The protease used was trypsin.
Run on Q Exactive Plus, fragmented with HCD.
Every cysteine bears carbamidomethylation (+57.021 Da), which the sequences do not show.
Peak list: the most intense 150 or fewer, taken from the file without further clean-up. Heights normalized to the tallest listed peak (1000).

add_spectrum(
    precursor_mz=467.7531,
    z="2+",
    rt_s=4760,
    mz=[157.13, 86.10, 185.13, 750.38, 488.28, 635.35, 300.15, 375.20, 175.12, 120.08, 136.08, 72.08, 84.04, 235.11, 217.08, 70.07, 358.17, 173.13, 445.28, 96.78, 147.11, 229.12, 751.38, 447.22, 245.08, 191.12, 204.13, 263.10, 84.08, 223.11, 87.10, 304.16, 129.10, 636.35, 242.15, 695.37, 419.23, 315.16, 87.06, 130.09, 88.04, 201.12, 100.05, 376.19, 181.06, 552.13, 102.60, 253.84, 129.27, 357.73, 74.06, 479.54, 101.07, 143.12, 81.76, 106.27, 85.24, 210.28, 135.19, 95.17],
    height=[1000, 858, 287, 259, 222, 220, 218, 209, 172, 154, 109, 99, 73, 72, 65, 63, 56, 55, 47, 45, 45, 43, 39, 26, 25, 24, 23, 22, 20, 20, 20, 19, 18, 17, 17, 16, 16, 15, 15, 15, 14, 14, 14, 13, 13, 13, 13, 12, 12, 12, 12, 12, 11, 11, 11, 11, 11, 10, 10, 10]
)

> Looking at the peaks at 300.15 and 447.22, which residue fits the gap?
Measured gap 147.07 versus residue mass 147.07: a match to phenylalanine (F).

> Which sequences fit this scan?
ALDFIAER 99%

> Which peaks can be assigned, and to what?
84.04 [E-H2O immonium], 86.10 [L/I immonium], 87.10 [L/I immonium isotope], 88.04 [D immonium], 120.08 [F immonium], 157.13 [a2], 175.12 [y1], 185.13 [b2], 201.12 [int LD-CO], 229.12 [int LD], 235.11 [int DF-CO], 263.10 [int DF], 300.15 [b3], 304.16 [y2], 358.17 [y3-NH3], 375.20 [y3], 419.23 [a4], 447.22 [b4], 488.28 [y4], 635.35 [y5], 636.35 [y5 isotope], 750.38 [y6], 751.38 [y6 isotope]